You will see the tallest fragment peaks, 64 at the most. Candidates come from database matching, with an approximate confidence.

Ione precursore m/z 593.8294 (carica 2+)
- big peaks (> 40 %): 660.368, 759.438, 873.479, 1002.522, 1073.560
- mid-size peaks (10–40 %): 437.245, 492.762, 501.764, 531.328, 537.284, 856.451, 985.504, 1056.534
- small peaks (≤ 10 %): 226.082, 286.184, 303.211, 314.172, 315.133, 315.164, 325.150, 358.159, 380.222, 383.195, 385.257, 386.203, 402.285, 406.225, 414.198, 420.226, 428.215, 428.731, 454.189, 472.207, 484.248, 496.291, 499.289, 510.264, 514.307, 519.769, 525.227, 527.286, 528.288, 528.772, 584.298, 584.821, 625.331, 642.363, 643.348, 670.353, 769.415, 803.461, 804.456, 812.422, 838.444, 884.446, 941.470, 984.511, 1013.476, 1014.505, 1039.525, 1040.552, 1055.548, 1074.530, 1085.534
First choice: IAENVEEVKR
Confidence: 99%
PTMs: none
Formula: C50H87N15O18
Theoretical neutral mass: 1185.6354 Da
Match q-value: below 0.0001
Source protein: Syntaxin-1A (STX1A, Q16623)
Residues: 47-56
Taxon: Homo sapiens
Neutral mass: 1185.644 Da
Stretches of unproven order: K9-R10
Annotation:
mz,ion
286.184,y2-NH3
303.211,y2
314.172,b3
315.133,AEN internal
358.159,VEE internal
380.222,y6 2+
385.257,y3-NH3
402.285,y3
414.198,AENV internal
428.215,b4
428.731,y7-NH3 2+
437.245,y7 2+
472.207,ENVE internal
492.762,y8-H2O 2+
499.289,a5
501.764,y8 2+
527.286,b5
528.772,y9-NH3 2+
531.328,y4
537.284,y9 2+
584.821,parent-H2O 2+
642.363,y5-H2O
643.348,y5-NH3
660.368,y5
759.438,y6
856.451,y7-NH3
873.479,y7
884.446,b8
984.511,y8-H2O
985.504,y8-NH3
1002.522,y8
1055.548,y9-H2O
1056.534,y9-NH3
1073.560,y9

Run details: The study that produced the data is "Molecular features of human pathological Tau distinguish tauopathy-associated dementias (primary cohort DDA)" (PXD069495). The sample material stems from Homo sapiens. Sample details: material: cerebral cortex; clinical group: chronic traumatic encephalopathy; extract: sarkosyl-insoluble fraction. For digestion, trypsin was used. Mass spectrometer: timsTOF Pro.